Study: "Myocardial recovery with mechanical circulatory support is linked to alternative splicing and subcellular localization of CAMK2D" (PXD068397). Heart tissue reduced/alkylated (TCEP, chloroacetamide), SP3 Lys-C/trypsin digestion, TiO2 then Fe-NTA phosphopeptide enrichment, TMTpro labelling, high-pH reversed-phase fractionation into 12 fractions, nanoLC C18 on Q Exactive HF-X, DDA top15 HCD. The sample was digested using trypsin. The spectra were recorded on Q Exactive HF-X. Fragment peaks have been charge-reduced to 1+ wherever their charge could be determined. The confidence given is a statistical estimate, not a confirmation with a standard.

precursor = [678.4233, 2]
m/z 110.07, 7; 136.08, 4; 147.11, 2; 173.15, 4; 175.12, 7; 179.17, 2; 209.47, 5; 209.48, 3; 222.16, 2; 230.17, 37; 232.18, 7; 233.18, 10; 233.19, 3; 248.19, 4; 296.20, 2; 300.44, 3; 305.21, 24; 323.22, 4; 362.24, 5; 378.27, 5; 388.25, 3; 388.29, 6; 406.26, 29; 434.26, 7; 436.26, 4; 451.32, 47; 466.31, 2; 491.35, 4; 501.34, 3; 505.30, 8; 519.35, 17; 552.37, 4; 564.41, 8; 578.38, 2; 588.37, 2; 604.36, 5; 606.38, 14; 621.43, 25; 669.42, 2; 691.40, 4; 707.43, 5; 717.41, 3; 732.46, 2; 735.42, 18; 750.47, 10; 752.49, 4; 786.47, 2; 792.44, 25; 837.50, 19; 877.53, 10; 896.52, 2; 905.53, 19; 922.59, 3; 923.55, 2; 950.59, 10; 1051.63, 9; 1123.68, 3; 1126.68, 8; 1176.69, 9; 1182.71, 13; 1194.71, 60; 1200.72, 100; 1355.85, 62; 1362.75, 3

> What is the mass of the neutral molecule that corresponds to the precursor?
Subtract 1.00728 from the m/z and multiply the result by 2: 1354.832 Da.

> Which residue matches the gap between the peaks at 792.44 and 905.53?
Observed difference: 113.09. Matching residue: leucine or isoleucine (L/I). Residue mass: 113.08.

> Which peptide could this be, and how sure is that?
[TMTpro]-TLSEGIK[TMTpro] (high)

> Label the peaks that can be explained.
305.21: whole tag | 378.27: a1 | 406.26: b1 | 451.32: y1 | 491.35: a2 | 501.34: b2-H2O | 519.35: b2 | 564.41: y2 | 578.38: a3 | 588.37: b3-H2O | 606.38: b3 | 621.43: y3 | 669.42: precursor-H2O++ | 707.43: a4 | 717.41: b4-H2O | 732.46: y4-H2O | 735.42: b4 | 750.47: y4 | 792.44: b5 | 837.50: y5 | 877.53: a6 | 905.53: b6 | 950.59: y6 | 1355.85: precursor

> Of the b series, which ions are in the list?
b1, b2, b3, b4, b5 and b6.